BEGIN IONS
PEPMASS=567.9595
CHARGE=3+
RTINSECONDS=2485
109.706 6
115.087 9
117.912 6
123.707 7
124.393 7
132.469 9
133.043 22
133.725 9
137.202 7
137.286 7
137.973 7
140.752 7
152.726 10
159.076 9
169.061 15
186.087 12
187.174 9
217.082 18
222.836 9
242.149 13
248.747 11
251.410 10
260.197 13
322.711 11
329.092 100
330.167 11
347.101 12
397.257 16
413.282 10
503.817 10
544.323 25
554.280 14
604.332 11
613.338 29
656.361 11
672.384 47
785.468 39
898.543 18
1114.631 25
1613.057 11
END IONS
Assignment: EGC[Carbamidomethyl]LQSELIQFHLK
Match probability: 0.99
Elemental formula: C75H120N20O23S
Error: +0.6 ppm
Bonds covered: 8 of 13
Protein's organism: Homo sapiens
Measured neutral mass: 1700.857 Da
Peak identities: 133.04 -> immonium C(cam); 159.08 -> a2; 169.06 -> b2-H2O; 217.08 -> int SE; 242.15 -> int LQ; 260.20 -> y2; 329.09 -> b3-H2O; 330.17 -> int SEL; 347.10 -> b3; 397.26 -> y3; 544.32 -> y4; 613.34 -> y10-NH3++; 672.38 -> y5; 785.47 -> y6; 898.54 -> y7; 1114.63 -> y9

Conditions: Sampled organism(s): Homo sapiens. Experimental condition: run type: fraction series; material: purified dynactin complex from brain; treatment: BS3 crosslinking; dose: 1.5 mM BS3; time: 2 hours crosslinking at 4 °C; extract: strong cation exchange crosslink enrichment; fraction: SCX fractions 16-17. Cleaved with trypsin. The mass spectrometer was Orbitrap Fusion Lumos.